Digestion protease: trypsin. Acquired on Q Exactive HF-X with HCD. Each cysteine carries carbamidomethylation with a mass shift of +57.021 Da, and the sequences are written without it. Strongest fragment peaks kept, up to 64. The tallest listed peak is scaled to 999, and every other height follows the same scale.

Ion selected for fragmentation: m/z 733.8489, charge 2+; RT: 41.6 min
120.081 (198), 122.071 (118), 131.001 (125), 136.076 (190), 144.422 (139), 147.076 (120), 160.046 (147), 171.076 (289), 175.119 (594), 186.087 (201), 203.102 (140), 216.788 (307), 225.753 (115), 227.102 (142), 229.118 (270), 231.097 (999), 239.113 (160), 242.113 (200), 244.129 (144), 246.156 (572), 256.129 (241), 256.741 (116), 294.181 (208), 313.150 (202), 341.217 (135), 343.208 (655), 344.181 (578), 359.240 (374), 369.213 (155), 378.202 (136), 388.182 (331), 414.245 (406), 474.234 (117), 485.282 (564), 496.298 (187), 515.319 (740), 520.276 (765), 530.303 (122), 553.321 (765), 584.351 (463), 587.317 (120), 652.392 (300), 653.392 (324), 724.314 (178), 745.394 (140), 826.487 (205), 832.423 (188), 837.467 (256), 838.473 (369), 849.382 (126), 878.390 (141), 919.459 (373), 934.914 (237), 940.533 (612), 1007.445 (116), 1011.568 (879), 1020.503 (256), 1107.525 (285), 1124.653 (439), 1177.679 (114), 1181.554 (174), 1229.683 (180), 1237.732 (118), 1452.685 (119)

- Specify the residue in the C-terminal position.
  R = arginine.

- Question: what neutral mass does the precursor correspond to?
  1465.683 Da, obtained as 2 × (m/z − 1.00728).

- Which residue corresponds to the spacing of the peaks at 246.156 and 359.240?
  The separation is 113.084, consistent with leucine or isoleucine (L/I) at residue mass 113.084.

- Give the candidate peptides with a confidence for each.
  LDMSTSSNTGNLAR (0.99)

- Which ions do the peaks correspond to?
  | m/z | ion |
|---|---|
| 175.119 | y1 |
| 229.118 | b2 |
| 246.156 | y2 |
| 359.240 | y3 |
| 530.303 | y5 |
| 745.394 | y7 |
| 832.423 | y8 |
| 919.459 | y9 |
| 1020.503 | y10 |

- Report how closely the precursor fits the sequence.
  Error +0.1 ppm vs. calculated m/z 733.8488.